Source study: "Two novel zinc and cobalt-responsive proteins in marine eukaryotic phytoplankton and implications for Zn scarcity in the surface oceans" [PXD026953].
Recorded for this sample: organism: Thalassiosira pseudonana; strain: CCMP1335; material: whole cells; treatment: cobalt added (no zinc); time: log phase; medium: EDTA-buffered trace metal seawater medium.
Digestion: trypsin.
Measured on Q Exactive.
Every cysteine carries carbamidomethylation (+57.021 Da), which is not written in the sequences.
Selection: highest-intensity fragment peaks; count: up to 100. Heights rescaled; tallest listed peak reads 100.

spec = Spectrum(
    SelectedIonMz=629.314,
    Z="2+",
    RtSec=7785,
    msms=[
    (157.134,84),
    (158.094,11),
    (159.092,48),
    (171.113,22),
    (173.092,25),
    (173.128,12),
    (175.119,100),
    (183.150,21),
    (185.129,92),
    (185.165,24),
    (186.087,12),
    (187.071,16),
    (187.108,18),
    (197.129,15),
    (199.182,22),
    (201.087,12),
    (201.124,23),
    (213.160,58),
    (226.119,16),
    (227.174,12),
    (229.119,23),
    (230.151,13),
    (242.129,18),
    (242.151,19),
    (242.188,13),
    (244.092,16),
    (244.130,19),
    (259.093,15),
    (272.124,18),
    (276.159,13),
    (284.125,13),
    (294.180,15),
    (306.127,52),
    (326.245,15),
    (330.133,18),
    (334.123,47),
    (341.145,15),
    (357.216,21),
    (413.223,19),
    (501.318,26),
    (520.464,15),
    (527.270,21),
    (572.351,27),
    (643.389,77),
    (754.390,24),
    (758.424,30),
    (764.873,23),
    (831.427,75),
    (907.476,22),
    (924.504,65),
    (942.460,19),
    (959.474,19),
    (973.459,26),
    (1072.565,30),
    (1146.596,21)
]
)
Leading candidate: M(ox)WGLNINHTR (98%)
Calculated mass: 1256.6084 Da; Cleavages seen: 5 of 9; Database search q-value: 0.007
Peaks accounted for: y1 +R = 175.119, y3 +HT = 413.223, y4 +N = 527.270, y6 +NI = 754.390, y8 +GL = 924.504, b2 +M(ox)W = 334.123, y1-NH3 = 158.094, y8-NH3 = 907.476, a2 = 306.127, imm W = 159.092